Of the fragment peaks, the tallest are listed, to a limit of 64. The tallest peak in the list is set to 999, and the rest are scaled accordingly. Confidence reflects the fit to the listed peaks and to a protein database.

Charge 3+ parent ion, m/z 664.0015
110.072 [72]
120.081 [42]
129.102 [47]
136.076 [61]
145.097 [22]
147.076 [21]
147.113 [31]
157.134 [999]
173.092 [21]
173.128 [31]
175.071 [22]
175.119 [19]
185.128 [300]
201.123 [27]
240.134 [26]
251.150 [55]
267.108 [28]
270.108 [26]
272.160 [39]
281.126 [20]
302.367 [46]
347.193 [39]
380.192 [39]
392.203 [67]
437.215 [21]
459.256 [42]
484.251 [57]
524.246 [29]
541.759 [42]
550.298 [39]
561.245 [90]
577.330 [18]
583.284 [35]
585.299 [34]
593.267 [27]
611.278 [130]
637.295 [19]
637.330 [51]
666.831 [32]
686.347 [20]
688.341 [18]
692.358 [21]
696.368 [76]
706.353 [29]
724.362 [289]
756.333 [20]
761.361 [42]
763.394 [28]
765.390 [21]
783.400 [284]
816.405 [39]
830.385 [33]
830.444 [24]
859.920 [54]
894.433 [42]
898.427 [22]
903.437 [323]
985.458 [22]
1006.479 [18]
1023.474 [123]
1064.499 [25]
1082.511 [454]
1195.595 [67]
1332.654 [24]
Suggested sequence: AISSGLEHLPSDPTTHAEK
Assignment confidence: 0.99
Mods: none
Molecular formula: C85H136N24O31
Monoisotopic mass: 1988.9803 Da
Precursor error: +1.2 ppm
Bond coverage: 14 of 18
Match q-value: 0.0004
Observed mass: 1988.983 Da
Stretches of unproven order: A1-I2, G5-E7, A17-E18
Peak labels: 110.072 = immonium H, 129.102 = y(1)-18, 147.076 = int SS-28, 147.113 = y(1), 157.134 = a(2), 173.128 = int IS-28, 175.071 = int SS, 185.128 = b(2), 201.123 = int IS, 251.150 = int HL, 267.108 = int EH, 272.160 = b(3), 347.193 = y(3), 380.192 = int LEH, 392.203 = y(7)^2, 437.215 = int GLEH, 484.251 = y(4), 541.759 = y(10)^2, 585.299 = y(5), 637.295 = int PTTHAE, 666.831 = y(12)^2, 686.347 = y(6), 765.390 = y(7)-18, 783.400 = y(7), 816.405 = y(15)^2, 859.920 = y(16)^2, 894.433 = y(17)-18^2, 898.427 = y(8), 903.437 = y(17)^2, 985.458 = y(9), 1064.499 = y(10)-18, 1082.511 = y(10), 1195.595 = y(11), 1332.654 = y(12)

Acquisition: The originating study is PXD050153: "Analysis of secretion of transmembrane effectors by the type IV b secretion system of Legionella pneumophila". The specimen is from Legionella pneumophila. The proteins were cleaved with trypsin. Spectra from Q Exactive, fragmentation method HCD.